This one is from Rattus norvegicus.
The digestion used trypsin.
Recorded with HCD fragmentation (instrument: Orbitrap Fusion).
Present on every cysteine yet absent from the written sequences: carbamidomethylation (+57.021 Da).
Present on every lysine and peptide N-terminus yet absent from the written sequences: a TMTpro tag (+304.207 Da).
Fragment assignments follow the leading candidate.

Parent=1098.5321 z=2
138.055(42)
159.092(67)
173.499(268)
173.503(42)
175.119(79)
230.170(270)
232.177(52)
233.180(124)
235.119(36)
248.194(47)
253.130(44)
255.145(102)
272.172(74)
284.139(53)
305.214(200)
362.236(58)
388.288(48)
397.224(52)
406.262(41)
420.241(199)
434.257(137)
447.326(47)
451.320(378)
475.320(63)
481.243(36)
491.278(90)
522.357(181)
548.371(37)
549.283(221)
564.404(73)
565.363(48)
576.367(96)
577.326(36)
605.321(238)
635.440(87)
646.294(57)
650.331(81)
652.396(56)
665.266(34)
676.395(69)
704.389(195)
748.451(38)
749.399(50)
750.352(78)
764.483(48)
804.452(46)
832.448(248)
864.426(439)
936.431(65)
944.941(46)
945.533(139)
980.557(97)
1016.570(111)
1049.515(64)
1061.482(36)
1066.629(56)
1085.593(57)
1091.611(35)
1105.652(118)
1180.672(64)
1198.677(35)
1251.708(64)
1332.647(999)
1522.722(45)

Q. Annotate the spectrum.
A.
- y1, 175.119
- y2, 272.172
- y6, 750.352
- y7, 936.431
- y8, 1049.515
- y10, 1332.647
- b1, 434.257
- b2, 549.283
- b3, 650.331
- b4, 749.399
- b5, 864.426
- y2-NH3, 255.145
- y5-NH3, 646.294
- a1, 406.262
- PWL internal, 397.224
- imm(W), 159.092
- whole tag, 305.214

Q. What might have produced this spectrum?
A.
* EDTVDPWLWSNNYPR (high, 99%)

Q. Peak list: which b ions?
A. b1, b2, b3, b4 and b5.